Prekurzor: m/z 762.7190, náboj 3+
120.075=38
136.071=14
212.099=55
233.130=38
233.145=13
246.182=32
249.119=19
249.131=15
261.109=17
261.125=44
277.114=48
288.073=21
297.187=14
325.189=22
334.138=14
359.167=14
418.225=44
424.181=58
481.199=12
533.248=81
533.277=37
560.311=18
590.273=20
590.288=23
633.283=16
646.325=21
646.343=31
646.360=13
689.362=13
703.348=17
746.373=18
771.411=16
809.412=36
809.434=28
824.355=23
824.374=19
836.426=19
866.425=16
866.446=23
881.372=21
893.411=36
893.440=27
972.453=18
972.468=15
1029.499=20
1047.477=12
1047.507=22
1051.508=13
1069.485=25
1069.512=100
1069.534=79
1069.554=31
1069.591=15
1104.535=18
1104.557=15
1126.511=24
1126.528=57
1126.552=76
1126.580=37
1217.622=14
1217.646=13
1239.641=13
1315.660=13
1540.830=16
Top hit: FELGLE(+57.02)FPNLPYYIDGDVK (prob. 65%); other (prob. 35%)
Neutral mass: 2285.135 Da
Interpreted peaks:
y(2) 246.182
a(2) 249.119
b(2) 277.114
internal-PNL 325.189
y(4) 418.225
y(5) 533.248
b(5) 560.311
y(6) 646.343
b(6) 746.373
y(7) 809.412
b(7) 893.440
y(8) 972.468
y(9)-18 1051.508
y(9) 1069.512
b(9) 1104.535
b(10) 1217.622

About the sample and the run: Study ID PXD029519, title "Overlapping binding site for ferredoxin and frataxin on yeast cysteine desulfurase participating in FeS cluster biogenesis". Species listed for the study: Escherichia coli and Saccharomyces cerevisiae. Sample details: extract: in-gel trypsin digest. The peptides come from proteins digested with trypsin. What were the spectra measured on? TripleTOF 5600.